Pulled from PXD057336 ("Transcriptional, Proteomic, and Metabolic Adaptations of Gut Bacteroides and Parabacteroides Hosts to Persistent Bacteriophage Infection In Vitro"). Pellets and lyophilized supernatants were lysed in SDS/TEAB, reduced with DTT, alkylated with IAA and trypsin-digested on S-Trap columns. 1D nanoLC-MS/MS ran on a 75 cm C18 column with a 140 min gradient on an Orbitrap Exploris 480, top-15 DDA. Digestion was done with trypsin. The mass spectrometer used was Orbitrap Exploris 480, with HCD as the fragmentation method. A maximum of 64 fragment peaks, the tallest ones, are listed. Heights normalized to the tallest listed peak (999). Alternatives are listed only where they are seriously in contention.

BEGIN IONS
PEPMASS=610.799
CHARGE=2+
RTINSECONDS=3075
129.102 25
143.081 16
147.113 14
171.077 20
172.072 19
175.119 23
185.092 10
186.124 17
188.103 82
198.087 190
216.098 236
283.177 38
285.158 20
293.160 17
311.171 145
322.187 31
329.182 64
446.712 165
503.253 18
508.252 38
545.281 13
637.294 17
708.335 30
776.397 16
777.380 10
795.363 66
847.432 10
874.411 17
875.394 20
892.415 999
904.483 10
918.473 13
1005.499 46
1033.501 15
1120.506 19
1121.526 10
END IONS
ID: NTIPSAEGEFR (prob. 0.99)
PTMs: none
Theoretical neutral mass: 1219.5833 Da
Intensity explained: 88%
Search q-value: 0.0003
Measured neutral mass: 1219.583 Da
Residues the ladder does not order: N1-T2, G8-E9
Marked peaks: 892.415 y8 | 216.098 b2 | 198.087 b2-H2O | 446.712 y8++ | 311.171 b3-H2O | 188.103 a2 | 795.363 y7 | 329.182 b3 | 1005.499 y9 | 508.252 y4 | 322.187 y2 | 708.335 y6 | 175.119 y1 | 875.394 y8-NH3 | 503.253 y9++ | 637.294 y5 | 874.411 y8-H2O | 185.092 int(PS)
Apparently also in the isolation window: VSDAASQWEVK/2 at m/z 610.30, with 147.113 y1 | 776.397 y6 | 847.432 y7 | 918.473 y8 | 1033.501 y9